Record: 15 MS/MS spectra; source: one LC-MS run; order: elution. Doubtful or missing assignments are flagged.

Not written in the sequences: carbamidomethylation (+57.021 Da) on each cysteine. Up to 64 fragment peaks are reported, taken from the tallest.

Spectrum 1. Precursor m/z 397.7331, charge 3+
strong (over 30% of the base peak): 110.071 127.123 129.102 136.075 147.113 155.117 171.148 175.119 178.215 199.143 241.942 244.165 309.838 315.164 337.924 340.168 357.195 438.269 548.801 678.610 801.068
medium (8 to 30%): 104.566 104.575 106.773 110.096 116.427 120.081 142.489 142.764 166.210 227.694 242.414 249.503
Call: none found

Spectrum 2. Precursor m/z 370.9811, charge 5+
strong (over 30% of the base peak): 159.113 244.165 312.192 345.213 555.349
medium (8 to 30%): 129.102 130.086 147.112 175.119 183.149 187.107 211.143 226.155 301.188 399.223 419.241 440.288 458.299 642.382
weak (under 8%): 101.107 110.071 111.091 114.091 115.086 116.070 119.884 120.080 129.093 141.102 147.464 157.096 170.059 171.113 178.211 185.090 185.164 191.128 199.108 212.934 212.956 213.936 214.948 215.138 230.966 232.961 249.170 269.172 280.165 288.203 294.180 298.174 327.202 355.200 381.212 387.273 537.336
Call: unknown

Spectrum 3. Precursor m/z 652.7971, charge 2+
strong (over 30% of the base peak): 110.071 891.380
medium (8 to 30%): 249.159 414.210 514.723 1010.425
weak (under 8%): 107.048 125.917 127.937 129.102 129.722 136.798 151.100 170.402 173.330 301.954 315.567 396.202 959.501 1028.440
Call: YIHPCEICGR (0.60) or anything else (0.40)
Ion assignments:
mz,ion
891.38,y_7
1028.44,y_8
514.72,y_8^2+
414.21,b_3
1010.43,y_8-18
396.20,b_3-18
249.16,a_2
110.07,immonium H

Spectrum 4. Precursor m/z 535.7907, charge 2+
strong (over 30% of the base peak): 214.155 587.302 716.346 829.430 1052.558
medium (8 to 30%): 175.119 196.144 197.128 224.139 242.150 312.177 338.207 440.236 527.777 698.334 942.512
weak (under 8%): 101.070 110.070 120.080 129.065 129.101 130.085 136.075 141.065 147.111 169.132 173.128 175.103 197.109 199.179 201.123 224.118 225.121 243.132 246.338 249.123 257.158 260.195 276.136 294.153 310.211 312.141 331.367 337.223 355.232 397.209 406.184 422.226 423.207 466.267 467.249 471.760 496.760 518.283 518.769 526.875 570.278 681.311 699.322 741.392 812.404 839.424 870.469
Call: QLIEFQHR (0.99)
Precursor mass error: -0.0 ppm; Backbone bonds with an ion: 7 of 7
Ion assignments:
mz,ion
175.12,y_1
312.18,y_2
440.24,y_3
587.30,y_4
294.15,y_4^2+
716.35,y_5
829.43,y_6
942.51,y_7
471.76,y_7^2+
242.15,b_2
355.23,b_3
422.23,y_3-18
423.21,y_3-17
570.28,y_4-17
698.33,y_5-18
699.32,y_5-17
812.40,y_6-17
224.14,b_2-18
225.12,b_2-17
337.22,b_3-18
338.21,b_3-17
466.27,b_4-18
467.25,b_4-17
741.39,b_6-18
101.07,a_1
214.16,a_2
243.13,int(IE)
276.14,int(FQ)
110.07,immonium H
120.08,immonium F

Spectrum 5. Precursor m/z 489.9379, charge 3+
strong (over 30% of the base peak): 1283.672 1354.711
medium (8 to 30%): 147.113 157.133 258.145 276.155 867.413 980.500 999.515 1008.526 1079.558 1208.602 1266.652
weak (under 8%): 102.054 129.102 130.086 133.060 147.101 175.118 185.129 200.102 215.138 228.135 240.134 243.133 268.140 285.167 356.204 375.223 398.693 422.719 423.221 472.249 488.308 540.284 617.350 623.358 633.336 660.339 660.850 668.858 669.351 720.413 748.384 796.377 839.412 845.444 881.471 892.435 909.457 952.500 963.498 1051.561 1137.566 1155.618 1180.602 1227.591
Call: IAQRPGPMELVEK (0.99)
Precursor mass error: +0.2 ppm; Backbone bonds with an ion: 11 of 12
Ion assignments:
mz,ion
147.11,y_1
276.16,y_2
375.22,y_3
488.31,y_4
617.35,y_5
748.38,y_6
845.44,y_7
423.22,y_7^2+
999.52,y_9
1155.62,y_10
1283.67,y_11
1354.71,y_12
185.13,b_2
623.36,b_6
720.41,b_7
980.50,b_9
129.10,y_1-18
130.09,y_1-17
258.15,y_2-18
1266.65,y_11-17
633.34,y_11-18^2+
668.86,y_12-18^2+
669.35,y_12-17^2+
157.13,a_2
952.50,a_9
200.10,int(AQ)
215.14,int(EL-28)
243.13,int(EL)
285.17,int(QR)
356.20,int(AQR)
102.05,immonium E

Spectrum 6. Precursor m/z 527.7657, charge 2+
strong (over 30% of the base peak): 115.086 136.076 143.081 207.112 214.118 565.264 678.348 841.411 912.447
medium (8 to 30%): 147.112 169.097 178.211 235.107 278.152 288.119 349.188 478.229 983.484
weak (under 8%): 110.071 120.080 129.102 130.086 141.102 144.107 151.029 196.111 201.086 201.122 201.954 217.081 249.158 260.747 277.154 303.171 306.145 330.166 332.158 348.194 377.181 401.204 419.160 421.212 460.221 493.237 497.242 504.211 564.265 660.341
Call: AAAYLSEAMK (0.99)
Precursor mass error: +0.3 ppm; Backbone bonds with an ion: 9 of 9
Ion assignments:
mz,ion
147.11,y_1
278.15,y_2
349.19,y_3
478.23,y_4
565.26,y_5
678.35,y_6
841.41,y_7
421.21,y_7^2+
912.45,y_8
983.48,y_9
143.08,b_2
214.12,b_3
377.18,b_4
129.10,y_1-18
130.09,y_1-17
460.22,y_4-18
660.34,y_6-18
115.09,a_2
201.09,int(EA)
201.12,int(LS)
207.11,int(AY-28)
217.08,int(SE)
235.11,int(AY)
249.16,int(YL-28)
277.15,int(YL)
288.12,int(SEA)
306.15,int(AAY)
330.17,int(LSE)
348.19,int(AYL)
401.20,int(LSEA)
419.16,int(SEAM)
136.08,immonium Y

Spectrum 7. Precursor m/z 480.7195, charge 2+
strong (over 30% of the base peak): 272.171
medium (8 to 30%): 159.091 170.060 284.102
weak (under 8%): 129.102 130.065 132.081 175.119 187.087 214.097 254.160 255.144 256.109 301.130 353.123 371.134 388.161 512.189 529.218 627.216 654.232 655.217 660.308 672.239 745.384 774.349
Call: WNSWDPR (0.99)
Precursor mass error: -0.5 ppm; Backbone bonds with an ion: 5 of 6
Ion assignments:
mz,ion
175.12,y_1
272.17,y_2
660.31,y_5
774.35,y_6
301.13,b_2
388.16,b_3
254.16,y_2-18
255.14,y_2-17
284.10,b_2-17
371.13,b_3-17
672.24,b_5-17
159.09,immonium W

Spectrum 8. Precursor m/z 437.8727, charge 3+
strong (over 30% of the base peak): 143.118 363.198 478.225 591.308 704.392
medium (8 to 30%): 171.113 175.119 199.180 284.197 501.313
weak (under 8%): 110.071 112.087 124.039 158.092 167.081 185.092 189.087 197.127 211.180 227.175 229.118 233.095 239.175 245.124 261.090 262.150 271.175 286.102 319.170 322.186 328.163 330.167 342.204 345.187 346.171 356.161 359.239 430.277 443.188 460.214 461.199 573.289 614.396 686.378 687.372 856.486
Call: unidentified

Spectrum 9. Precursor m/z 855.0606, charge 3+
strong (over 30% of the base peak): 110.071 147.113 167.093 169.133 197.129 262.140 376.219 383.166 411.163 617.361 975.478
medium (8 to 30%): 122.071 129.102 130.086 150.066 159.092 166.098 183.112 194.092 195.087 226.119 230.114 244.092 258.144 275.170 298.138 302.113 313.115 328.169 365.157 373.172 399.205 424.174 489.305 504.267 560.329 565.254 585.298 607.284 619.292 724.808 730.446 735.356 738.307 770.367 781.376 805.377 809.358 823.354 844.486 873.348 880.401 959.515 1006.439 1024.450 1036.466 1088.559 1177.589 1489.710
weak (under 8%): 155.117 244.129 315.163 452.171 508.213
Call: TDGHPVMAAGSPCGHIGLWDLEDK (0.99)
Precursor mass error: -1.2 ppm; Backbone bonds with an ion: 14 of 23
Ion assignments:
mz,ion
147.11,y_1
262.14,y_2
504.27,y_4
619.29,y_5
805.38,y_6
975.48,y_8
1088.56,y_9
770.37,y_13^2+
411.16,b_4
508.21,b_5
607.28,b_6
809.36,b_8
880.40,b_9
1024.45,b_11
738.31,b_15^2+
823.35,b_17^2+
129.10,y_1-18
130.09,y_1-17
244.13,y_2-18
373.17,y_3-18
1006.44,b_11-18
383.17,a_4
167.09,int(GH-28)
169.13,int(PV-28)
195.09,int(GH)
197.13,int(PV)
302.11,int(WD)
328.17,int(PVM)
399.21,int(PVMA)
452.17,int(PCGH)
565.25,int(PCGHI)
110.07,immonium H
159.09,immonium W

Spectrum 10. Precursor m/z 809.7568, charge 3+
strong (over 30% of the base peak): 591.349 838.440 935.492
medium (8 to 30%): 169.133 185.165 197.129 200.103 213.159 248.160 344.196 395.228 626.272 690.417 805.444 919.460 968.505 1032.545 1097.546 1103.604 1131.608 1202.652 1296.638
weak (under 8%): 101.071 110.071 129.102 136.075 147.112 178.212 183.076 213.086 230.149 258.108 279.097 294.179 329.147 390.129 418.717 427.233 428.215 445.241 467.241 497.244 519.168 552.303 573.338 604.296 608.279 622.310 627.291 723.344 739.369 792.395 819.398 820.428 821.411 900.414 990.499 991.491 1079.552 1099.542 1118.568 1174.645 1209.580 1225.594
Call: VIEQRPDPPVAQEYDVPVFTK (0.99)
Precursor mass error: +0.2 ppm; Backbone bonds with an ion: 14 of 20
Ion assignments:
mz,ion
147.11,y_1
248.16,y_2
395.23,y_3
591.35,y_5
690.42,y_6
805.44,y_7
968.51,y_8
1097.55,y_9
1296.64,y_11
213.16,b_2
838.44,b_7
935.49,b_8
1032.55,b_9
1131.61,b_10
1202.65,b_11
129.10,y_1-18
230.15,y_2-18
573.34,y_5-18
604.30,y_10-18^2+
1099.54,y_19-17^2+
820.43,b_7-18
821.41,b_7-17
185.17,a_2
169.13,int(PV-28)
197.13,int(PV)
200.10,int(AQ)
213.09,int(PD)
258.11,int(EQ)
279.10,int(YD)
294.18,int(PPV)
329.15,int(AQE)
344.20,int(PVF)
428.22,int(VAQE)
445.24,int(PVFT)
497.24,int(QRPD)
101.07,immonium Q
136.08,immonium Y

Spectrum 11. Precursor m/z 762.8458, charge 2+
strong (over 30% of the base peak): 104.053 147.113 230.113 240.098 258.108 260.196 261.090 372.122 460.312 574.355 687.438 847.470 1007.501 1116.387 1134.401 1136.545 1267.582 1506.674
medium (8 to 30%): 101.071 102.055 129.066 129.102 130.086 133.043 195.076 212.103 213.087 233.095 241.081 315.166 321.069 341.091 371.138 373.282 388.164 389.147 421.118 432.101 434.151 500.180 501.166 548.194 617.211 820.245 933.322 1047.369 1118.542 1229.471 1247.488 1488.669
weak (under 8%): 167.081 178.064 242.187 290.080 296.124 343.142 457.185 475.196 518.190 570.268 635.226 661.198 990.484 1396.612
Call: QEMECCLNSILK (0.99)
Precursor mass error: -0.8 ppm; Backbone bonds with an ion: 10 of 11
Ion assignments:
mz,ion
147.11,y_1
260.20,y_2
373.28,y_3
460.31,y_4
574.36,y_5
687.44,y_6
847.47,y_7
1007.50,y_8
1136.55,y_9
1267.58,y_10
258.11,b_2
389.15,b_3
518.19,b_4
129.10,y_1-18
130.09,y_1-17
242.19,y_2-18
240.10,b_2-18
241.08,b_2-17
371.14,b_3-18
372.12,b_3-17
500.18,b_4-18
501.17,b_4-17
661.20,b_5-17
820.25,b_6-18
933.32,b_7-18
1047.37,b_8-18
1134.40,b_9-18
1247.49,b_10-18
101.07,a_1
230.11,a_2
233.10,int(EM-28)
261.09,int(EM)
290.08,int(EC)
315.17,int(LNS)
321.07,int(CC)
388.16,int(CLN)
421.12,int(MEC)
434.15,int(CCL)
475.20,int(CLNS)
548.19,int(CCLN)
102.06,immonium E
104.05,immonium M
133.04,immonium C(cam)

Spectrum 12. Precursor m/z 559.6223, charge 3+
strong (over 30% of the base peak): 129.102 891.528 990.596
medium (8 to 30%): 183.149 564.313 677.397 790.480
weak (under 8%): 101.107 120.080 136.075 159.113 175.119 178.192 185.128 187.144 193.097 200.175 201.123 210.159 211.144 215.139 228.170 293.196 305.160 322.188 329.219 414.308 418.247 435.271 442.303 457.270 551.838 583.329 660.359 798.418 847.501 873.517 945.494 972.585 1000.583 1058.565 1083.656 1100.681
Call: unidentified

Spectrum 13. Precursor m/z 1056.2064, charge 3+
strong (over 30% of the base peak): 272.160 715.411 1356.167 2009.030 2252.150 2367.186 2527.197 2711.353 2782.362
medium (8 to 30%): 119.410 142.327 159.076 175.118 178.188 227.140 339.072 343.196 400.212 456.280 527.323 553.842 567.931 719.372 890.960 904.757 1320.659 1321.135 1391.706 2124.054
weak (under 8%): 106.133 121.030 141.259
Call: SALIAALCDKDVETLEAPEGRPDSGVPSLR (0.90)
Precursor mass error: -0.1 ppm; Backbone bonds with an ion: 14 of 29
Ion assignments:
mz,ion
175.12,y_1
715.41,y_7
719.37,y_14^2+
890.96,y_17^2+
2009.03,y_19
2124.05,y_20
2252.15,y_21
2367.19,y_22
2527.20,y_23
1320.66,y_24^2+
2711.35,y_25
1356.17,y_25^2+
2782.36,y_26
1391.71,y_26^2+
159.08,b_2
272.16,b_3
456.28,b_5
527.32,b_6
343.20,int(KDV)

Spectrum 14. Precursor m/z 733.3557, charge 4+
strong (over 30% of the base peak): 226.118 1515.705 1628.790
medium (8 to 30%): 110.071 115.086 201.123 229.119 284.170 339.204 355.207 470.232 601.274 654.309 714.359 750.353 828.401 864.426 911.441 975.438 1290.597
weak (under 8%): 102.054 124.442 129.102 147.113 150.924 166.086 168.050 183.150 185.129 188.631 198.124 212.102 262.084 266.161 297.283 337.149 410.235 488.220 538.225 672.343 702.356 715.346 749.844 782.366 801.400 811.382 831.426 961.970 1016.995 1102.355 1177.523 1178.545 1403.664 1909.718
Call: VEPQLAEDQPVHGDLDLVM(ox)NLMDAHK (0.90)
Precursor mass error: -0.4 ppm; Backbone bonds with an ion: 12 of 25
Ion assignments:
mz,ion
147.11,y_1
284.17,y_2
355.21,y_3
470.23,y_4
601.27,y_5
714.36,y_6
828.40,y_7
975.44,y_8
488.22,y_8^2+
229.12,b_2
672.34,b_12^2+
1515.71,b_14
1628.79,b_15
129.10,y_1-18
266.16,y_2-18
811.38,y_7-17
911.44,y_8-64
750.35,b_7-17
749.84,b_14-17^2+
201.12,a_2
185.13,int(LA)
198.12,int(PQ-28)
226.12,int(PQ)
262.08,int(M(ox)N)
339.20,int(PQL)
654.31,int(PQLAED)
102.05,immonium E
110.07,immonium H

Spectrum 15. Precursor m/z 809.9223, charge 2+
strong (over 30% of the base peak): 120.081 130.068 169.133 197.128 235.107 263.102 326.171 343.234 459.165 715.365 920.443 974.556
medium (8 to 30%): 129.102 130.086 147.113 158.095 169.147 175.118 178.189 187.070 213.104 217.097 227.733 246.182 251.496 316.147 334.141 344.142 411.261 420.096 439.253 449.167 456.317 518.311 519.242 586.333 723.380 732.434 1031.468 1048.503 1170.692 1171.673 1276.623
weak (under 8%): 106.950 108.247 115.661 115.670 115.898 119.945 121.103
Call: FDADPVELFEIPVK (0.99)
Precursor mass error: +0.6 ppm; Backbone bonds with an ion: 9 of 13
Ion assignments:
mz,ion
147.11,y_1
246.18,y_2
343.23,y_3
456.32,y_4
732.43,y_6
974.56,y_8
1170.69,y_10
263.10,b_2
334.14,b_3
449.17,b_4
1276.62,b_11
129.10,y_1-18
130.09,y_1-17
235.11,a_2
169.13,int(PV-28)
187.07,int(DA)
197.13,int(PV)
326.17,int(PVE)
439.25,int(PVEL)
519.24,int(ELFE)
715.37,int(PVELFE)
120.08,immonium F

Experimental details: Protease used: trypsin. Recorded on Orbitrap Fusion Lumos.